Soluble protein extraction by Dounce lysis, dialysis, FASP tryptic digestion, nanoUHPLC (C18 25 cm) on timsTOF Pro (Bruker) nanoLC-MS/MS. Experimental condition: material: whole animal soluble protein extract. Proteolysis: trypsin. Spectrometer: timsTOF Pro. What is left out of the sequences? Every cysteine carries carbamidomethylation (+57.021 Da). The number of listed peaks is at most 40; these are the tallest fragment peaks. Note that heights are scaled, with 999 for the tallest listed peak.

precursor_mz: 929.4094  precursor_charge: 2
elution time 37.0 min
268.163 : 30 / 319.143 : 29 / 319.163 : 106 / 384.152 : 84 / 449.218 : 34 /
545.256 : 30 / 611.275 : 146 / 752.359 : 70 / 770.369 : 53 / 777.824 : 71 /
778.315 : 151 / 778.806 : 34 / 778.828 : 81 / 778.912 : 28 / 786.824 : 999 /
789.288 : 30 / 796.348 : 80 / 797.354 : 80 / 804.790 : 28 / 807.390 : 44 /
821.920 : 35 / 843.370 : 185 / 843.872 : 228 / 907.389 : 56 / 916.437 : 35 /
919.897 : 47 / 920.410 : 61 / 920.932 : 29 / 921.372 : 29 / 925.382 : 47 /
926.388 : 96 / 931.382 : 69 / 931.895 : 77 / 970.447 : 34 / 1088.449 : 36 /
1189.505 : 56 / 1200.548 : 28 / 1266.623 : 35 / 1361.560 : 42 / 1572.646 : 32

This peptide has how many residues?
17 residues long.

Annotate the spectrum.
319.163 → y(3) +N[Deamidated]GK
611.275 → y(5) +YE
796.348 → y(7) +GQ
925.382 → y(8) +E
1088.449 → y(9) +Y
1189.505 → y(10) +T
1361.560 → y(12) +GD
1572.646 → y(14) +PN
786.824 → y(14)^2
843.370 → y(15)^2 +L
770.369 → b(8)
907.389 → y(8)-H2O
777.824 → y(14)-H2O^2
778.315 → y(14)-NH3^2
268.163 → b(3)-H2O
752.359 → b(8)-H2O
920.410 → parent-H2O^2
384.152 → int. PNGD
797.354 → y(7) iso1
843.872 → y(15)^2 iso1

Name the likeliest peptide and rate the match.
* ATLPNGDTYEGQYEN[Deamidated]GK (95%)

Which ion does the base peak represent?
Identity of m/z 786.824: y(14)^2 - the last 14 residues (PNGDTYEGQYENGK), charge 2+.

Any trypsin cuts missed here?
It has none.